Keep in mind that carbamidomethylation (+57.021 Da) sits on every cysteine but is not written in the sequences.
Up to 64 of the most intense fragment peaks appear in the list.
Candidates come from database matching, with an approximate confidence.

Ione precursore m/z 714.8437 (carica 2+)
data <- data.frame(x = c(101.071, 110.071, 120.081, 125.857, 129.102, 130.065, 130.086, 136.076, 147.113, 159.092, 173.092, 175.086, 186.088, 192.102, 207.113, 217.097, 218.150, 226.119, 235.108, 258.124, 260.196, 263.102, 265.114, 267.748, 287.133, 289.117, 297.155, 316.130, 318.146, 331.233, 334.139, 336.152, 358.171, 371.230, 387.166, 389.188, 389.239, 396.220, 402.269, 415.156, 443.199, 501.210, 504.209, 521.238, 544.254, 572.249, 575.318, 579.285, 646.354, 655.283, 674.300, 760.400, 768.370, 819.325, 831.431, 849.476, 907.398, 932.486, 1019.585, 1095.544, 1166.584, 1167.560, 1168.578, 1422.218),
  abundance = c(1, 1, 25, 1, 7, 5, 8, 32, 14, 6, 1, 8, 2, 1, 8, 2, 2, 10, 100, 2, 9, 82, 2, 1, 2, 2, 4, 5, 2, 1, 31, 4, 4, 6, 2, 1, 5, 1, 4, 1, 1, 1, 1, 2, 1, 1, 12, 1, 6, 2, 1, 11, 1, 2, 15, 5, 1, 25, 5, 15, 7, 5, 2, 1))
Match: DFAYTANAWELK
Probability: 99%
Alternatives: none
Error: +0.5 ppm
Bonds covered: 10 of 11
Precursor neutral mass: 1427.673 Da
Fragment assignments:
m/z 120.081: imm. F
m/z 129.102: y1-H2O
m/z 130.086: y1-NH3
m/z 136.076: imm. Y
m/z 147.113: y1
m/z 159.092: imm. W
m/z 173.092: int. TA
m/z 186.088: int. AN
m/z 235.108: a2
m/z 258.124: int. AW
m/z 260.196: y2
m/z 263.102: b2
m/z 287.133: int. TAN
m/z 316.130: b3-H2O
m/z 318.146: int. AYT-H2O
m/z 334.139: b3
m/z 336.152: int. AYT
m/z 358.171: int. TANA
m/z 371.230: y3-H2O
m/z 387.166: int. AWE
m/z 389.239: y3
m/z 501.210: int. NAWE
m/z 575.318: y4
m/z 646.354: y5
m/z 760.400: y6
m/z 831.431: y7
m/z 932.486: y8
m/z 1095.544: y9
m/z 1166.584: y10

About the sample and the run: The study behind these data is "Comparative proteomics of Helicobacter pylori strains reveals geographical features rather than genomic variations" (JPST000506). Experimental condition: organism: Helicobacter pylori. The digestion used trypsin.